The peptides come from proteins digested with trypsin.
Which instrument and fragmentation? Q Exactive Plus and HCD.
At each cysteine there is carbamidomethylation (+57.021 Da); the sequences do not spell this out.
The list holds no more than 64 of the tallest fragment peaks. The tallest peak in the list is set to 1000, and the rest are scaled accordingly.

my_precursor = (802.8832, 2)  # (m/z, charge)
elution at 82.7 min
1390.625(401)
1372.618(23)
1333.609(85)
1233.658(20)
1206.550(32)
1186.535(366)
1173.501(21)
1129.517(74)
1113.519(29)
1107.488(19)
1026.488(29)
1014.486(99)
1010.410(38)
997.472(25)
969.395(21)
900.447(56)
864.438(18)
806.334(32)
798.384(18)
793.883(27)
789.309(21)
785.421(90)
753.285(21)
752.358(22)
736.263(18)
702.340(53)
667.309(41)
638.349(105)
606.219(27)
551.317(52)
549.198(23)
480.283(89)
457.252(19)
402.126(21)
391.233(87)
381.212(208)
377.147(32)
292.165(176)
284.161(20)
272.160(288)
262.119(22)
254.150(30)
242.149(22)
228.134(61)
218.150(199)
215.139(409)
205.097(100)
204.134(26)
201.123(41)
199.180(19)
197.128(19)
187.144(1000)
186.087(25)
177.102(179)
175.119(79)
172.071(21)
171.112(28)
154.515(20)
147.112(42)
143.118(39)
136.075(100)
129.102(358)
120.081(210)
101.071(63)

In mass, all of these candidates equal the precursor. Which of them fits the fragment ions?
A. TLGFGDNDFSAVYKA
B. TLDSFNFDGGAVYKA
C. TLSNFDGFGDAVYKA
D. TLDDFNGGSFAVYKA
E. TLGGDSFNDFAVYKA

Final answer: A, TLGFGDNDFSAVYKA. b and y ions that find a matching peak: 16 for A, 7 for B, 7 for C, 8 for D and 10 for E.

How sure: 99%
Peak assignments:
120.081 immonium F
136.075 immonium Y
143.118 int LG-28
171.112 int LG
177.102 int GF-28
187.144 a(2)
197.128 b(2)-18
201.123 y(2)-17
205.097 int GF
215.139 b(2)
218.150 y(2)
254.150 b(3)-18
262.119 int GFG
272.160 b(3)
292.165 int YK
377.147 int NDF
381.212 y(3)
391.233 int VYK
402.126 int GDND
480.283 y(4)
551.317 y(5)
638.349 y(6)
667.309 y(12)^2
752.358 y(14)^2
785.421 y(7)
793.883 precursor-18^2
900.447 y(8)
1014.486 y(9)
1129.517 y(10)
1186.535 y(11)
1206.550 b(12)-18
1333.609 y(12)
1372.618 y(13)-18
1390.625 y(13)